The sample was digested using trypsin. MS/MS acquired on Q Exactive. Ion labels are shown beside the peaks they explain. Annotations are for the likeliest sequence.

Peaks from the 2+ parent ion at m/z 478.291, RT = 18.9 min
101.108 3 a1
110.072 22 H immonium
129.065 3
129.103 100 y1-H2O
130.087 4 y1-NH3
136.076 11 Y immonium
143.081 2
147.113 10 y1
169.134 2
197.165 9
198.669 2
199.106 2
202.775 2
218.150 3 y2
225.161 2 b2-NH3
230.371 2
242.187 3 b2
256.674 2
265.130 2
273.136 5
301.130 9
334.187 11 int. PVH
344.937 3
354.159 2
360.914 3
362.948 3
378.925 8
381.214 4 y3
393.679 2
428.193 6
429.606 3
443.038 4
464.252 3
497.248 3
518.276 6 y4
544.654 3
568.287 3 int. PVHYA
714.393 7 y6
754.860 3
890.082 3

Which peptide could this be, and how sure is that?
KIPVHYAK (confident)